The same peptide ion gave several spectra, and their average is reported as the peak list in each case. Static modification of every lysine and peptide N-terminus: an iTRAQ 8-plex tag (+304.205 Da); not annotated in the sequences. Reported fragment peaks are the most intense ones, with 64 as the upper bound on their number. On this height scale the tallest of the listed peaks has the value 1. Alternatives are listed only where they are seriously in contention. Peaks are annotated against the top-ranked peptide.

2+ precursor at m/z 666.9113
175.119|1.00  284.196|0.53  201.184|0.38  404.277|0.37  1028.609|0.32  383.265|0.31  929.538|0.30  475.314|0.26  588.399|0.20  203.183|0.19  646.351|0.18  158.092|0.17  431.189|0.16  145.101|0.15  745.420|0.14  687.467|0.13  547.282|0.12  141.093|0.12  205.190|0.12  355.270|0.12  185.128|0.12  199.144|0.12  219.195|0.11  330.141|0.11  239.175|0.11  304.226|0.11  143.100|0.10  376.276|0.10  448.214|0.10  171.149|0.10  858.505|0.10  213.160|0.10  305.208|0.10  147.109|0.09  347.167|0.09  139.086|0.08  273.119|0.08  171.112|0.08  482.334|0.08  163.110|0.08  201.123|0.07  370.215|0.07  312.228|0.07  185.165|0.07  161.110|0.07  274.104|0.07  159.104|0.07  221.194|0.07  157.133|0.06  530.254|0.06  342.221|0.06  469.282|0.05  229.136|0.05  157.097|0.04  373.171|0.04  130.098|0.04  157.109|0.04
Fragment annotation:
y1: 175.119
y3: 347.167
y4: 448.214
y5: 547.282
y6: 646.351
y7: 745.420
y8: 858.505
y9: 929.538
b1: 404.277
b2: 475.314
b3: 588.399
b4: 687.467
y1-H2O: 157.109
y1-NH3: 158.092
y2-NH3: 273.119
y3-NH3: 330.141
y4-NH3: 431.189
y5-NH3: 530.254
internal-AL-CO: 157.133
internal-VV-CO: 171.149
internal-AL: 185.128
internal-LV-CO: 185.165
internal-VV: 199.144
internal-VT: 201.123
internal-LV: 213.160
internal-TGD: 274.104
internal-ALV: 284.196
internal-LVV: 312.228
internal-VTGD: 373.171
internal-ALVV: 383.265
tag ion: 305.208
Best candidate: VALVVVTGDR (99%)
Modified residues: only the fixed ones
Calculated monoisotopic mass: 1331.8080 Da
Cleavages seen: 8 of 9
From protein: ATP synthase gamma chain 1, chloroplastic (ATPC1, Q01908)
Protein positions: 127-136
Taxon: Arabidopsis thaliana

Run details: Sample from Arabidopsis thaliana. Fragmentation technique: HCD.